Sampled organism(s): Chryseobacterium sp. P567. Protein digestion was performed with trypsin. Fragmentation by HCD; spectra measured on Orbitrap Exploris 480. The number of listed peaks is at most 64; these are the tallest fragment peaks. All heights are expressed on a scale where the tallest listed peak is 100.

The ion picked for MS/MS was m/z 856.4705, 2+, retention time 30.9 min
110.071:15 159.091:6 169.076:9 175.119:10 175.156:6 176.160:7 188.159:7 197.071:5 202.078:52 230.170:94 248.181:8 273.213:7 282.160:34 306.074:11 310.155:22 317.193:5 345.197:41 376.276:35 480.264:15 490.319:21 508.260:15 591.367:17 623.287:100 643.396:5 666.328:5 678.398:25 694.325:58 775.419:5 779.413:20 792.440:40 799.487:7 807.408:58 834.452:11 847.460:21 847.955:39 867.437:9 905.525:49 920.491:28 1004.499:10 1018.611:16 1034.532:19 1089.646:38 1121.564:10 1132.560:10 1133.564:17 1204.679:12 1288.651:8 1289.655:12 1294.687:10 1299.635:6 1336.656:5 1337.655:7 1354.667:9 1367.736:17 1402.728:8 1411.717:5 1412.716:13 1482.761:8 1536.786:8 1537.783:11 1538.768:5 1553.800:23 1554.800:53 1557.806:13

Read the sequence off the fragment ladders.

The 2+ precursor ion, m/z 856.4705, has neutral mass 1710.926 Da.

y series, read from the C-terminus, starting from water plus a proton (19.018):
y1 376.276: +357.258 = K(+229.16)
y2 490.319: +114.043 = N
y3 591.367: +101.048 = T
y4 678.398: +87.031 = S
y5 792.440: +114.042 = N
y6 905.525: +113.085 = L/I
y7 1018.611: +113.086 = L/I
y8 1089.646: +71.035 = A
y9 1204.679: +115.033 = D
y10 1367.736: +163.057 = Y
Gap from the last y ion to MH+: 344.20 = D with the terminal +229.16

b series, reading in from the N-terminus, initial value a proton (1.007):
b1 345.197: +344.190 = D with the terminal +229.16
b2 508.260: +163.063 = Y
b3 623.287: +115.027 = D
b4 694.325: +71.038 = A
b5 807.408: +113.083 = L/I
b6 920.491: +113.083 = L/I
b7 1034.532: +114.041 = N
b8 1121.564: +87.032 = S
b10 1336.656: +215.092 = possibly N + T, or Q + S
Between the last b ion and the whole peptide (MH+ - H2O): 357.27 = K(+229.16)

The matching peptide is (tmt)-DYDAILNSTNK(tmt); 1710.919 Da is its calculated mass. The masses do not tell L from I, so that choice is not read from the ladders.

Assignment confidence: high, 99%
Peak identities:
| m/z | ion |
|---|---|
| 230.17 | intact tag |
| 345.20 | b1 |
| 376.28 | y1 |
| 480.26 | a2 |
| 490.32 | y2 |
| 508.26 | b2 |
| 591.37 | y3 |
| 623.29 | b3 |
| 666.33 | a4 |
| 678.40 | y4 |
| 694.33 | b4 |
| 775.42 | y5-NH3 |
| 779.41 | a5 |
| 792.44 | y5 |
| 807.41 | b5 |
| 847.46 | precursor-H2O^2 |
| 847.96 | precursor-NH3^2 |
| 905.53 | y6 |
| 920.49 | b6 |
| 1018.61 | y7 |
| 1034.53 | b7 |
| 1089.65 | y8 |
| 1121.56 | b8 |
| 1204.68 | y9 |
| 1336.66 | b10 |
| 1337.66 | b10 isotope |
| 1367.74 | y10 |